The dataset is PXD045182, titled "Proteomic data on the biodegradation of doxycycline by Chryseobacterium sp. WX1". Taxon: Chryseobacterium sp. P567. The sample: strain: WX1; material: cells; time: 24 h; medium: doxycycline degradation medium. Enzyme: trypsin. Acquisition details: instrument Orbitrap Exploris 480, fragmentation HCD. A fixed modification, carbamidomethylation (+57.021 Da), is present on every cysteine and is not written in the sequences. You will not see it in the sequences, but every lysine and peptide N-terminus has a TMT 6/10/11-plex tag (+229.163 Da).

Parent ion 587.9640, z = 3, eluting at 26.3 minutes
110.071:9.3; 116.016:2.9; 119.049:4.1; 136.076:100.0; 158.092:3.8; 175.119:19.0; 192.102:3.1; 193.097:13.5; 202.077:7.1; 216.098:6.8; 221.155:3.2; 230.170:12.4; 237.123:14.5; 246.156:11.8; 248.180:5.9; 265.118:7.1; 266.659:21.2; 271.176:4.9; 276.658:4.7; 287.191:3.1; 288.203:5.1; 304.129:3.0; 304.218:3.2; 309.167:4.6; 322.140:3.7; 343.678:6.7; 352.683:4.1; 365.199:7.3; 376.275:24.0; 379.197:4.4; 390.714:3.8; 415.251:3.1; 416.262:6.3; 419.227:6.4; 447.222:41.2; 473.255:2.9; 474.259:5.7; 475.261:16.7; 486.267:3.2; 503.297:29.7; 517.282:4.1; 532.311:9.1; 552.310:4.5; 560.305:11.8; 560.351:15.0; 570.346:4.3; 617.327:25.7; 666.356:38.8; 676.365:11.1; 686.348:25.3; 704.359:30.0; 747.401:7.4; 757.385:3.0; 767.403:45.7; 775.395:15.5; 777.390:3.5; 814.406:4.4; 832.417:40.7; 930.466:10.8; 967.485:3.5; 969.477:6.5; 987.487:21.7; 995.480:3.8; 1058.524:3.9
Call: GCIGSAGYTYSQLR (high)
PTMs: only the fixed ones; Formula: C73[13C]4H121N20[15N]O24S; Monoisotopic mass: 1760.8719 Da; Intensity explained: 74%; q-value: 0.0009; From protein: Uncharacterized protein (EU348_03080, A0A411DII8); Position in protein: 33-46; Precursor neutral mass: 1760.870 Da
Matched peaks:
136.08 → Y immonium
158.09 → y1-NH3
175.12 → y1
216.10 → SQ internal
230.17 → cleaved tag
237.12 → YT-CO internal
265.12 → YT internal
271.18 → y2-NH3
287.19 → b1
288.20 → y2
304.13 → GYT-H2O internal
322.14 → GYT internal
416.26 → y3
419.23 → a2
447.22 → b2
486.27 → y4-NH3
503.30 → y4
532.31 → a3
560.31 → b3
617.33 → b4
666.36 → y5
676.37 → a5
686.35 → b5-H2O
704.36 → b5
747.40 → a6
757.39 → b6-H2O
767.40 → y6
775.40 → b6
814.41 → b7-H2O
832.42 → b7
930.47 → y7
967.49 → a8
969.48 → y8-H2O
987.49 → y8
995.48 → b8
1058.52 → y9